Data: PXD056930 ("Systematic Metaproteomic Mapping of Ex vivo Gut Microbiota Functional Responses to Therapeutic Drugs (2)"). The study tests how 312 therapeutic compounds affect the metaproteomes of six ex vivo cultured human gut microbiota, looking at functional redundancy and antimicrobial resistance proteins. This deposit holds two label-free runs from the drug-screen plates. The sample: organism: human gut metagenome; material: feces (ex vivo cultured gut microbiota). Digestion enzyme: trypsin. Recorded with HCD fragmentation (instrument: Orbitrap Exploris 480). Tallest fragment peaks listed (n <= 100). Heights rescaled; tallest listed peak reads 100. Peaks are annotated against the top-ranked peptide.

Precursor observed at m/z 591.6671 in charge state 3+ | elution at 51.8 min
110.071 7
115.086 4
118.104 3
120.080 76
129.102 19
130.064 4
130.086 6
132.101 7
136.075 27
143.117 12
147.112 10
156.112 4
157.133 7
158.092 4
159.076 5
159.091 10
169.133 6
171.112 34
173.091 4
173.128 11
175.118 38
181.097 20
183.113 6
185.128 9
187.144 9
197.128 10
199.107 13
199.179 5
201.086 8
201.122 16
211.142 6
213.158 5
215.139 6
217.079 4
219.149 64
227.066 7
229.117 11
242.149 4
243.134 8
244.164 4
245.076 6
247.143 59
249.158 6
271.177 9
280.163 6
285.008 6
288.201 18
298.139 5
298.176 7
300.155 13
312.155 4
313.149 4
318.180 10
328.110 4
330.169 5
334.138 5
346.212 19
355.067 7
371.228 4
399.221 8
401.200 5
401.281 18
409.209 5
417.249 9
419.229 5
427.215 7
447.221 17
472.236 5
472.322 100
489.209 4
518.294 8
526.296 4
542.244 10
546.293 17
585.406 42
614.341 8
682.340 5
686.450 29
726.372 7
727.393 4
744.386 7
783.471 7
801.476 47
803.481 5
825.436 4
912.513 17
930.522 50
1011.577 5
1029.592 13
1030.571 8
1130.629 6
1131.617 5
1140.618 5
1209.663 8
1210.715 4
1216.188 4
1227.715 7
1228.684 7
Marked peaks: 120.080: imm. F | 143.117: int VA-CO | 157.133: int IA-CO | 158.092: y1-NH3 | 171.112: int VA | 173.091: int AE-CO | 173.128: int TV-CO | 175.118: y1 | 181.097: int PT-H2O | 183.113: int TV-H2O | 185.128: int IA | 187.144: int TI-CO | 197.128: int TI-H2O | 199.107: int PT | 201.086: int AE | 201.122: int TV | 215.139: int TI | 217.079: int DT | 219.149: a2 | 227.066: int ED-H2O | 229.117: int VE | 245.076: int ED | 247.143: b2 | 271.177: y2-NH3 | 280.163: int PTV-H2O | 288.201: y2 | 298.139: int AEP | 298.176: int PTV | 300.155: int VAE | 318.180: int FVA | 346.212: b3 | 401.200: int DTIA | 401.281: y3 | 417.249: b4 | 427.215: int EPTV | 447.221: int FVAE | 472.322: y4 | 518.294: a5 | 542.244: int PTVED | 546.293: b5 | 585.406: y5 | 614.341: y11^2 | 686.450: y6 | 726.372: b7-H2O | 744.386: b7 | 783.471: y7-H2O | 801.476: y7 | 825.436: b8-H2O | 912.513: y8-H2O | 930.522: y8 | 1011.577: y9-H2O | 1029.592: y9 | 1130.629: y10 | 1209.663: y11-H2O | 1227.715: y11
ID: VFVAEPTVEDTIAILR (99%)
PTMs: none | Formula: C81H133N19O25 | Explained intensity: 78% | Bonds covered: 14 of 15 | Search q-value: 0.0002 | Residues the ladder does not order: V1-F2